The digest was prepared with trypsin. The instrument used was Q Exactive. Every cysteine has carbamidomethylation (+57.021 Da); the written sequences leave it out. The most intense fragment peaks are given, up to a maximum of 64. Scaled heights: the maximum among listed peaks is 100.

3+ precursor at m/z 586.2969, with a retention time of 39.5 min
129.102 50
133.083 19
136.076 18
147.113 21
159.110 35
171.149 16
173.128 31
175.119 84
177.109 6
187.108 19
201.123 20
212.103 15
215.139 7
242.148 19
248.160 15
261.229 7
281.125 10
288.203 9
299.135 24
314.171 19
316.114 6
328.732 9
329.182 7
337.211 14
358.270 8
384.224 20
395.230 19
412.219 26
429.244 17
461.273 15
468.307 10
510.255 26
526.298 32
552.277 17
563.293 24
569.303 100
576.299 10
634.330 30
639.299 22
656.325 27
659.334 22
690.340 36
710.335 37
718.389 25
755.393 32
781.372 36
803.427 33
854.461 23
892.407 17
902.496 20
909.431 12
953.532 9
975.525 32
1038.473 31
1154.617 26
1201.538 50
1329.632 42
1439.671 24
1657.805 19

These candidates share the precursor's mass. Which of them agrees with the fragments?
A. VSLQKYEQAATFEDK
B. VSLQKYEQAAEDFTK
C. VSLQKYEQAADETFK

VSLQKYEQAAEDFTK, listed as B.

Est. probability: 0.99
Peak assignments: 147.113 is y(1), 248.160 is y(2), 395.230 is y(3), 510.255 is y(4), 639.299 is y(5), 710.335 is y(6), 781.372 is y(7), 909.431 is y(8), 1038.473 is y(9), 1201.538 is y(10), 1329.632 is y(11), 1657.805 is y(14), 187.108 is b(2), 129.102 is y(1)-H2O, 892.407 is y(8)-NH3, 1439.671 is y(12)-H2O, 159.110 is a(2), 316.114 is int AED, 329.182 is int SLQ, 136.076 is Imm-Y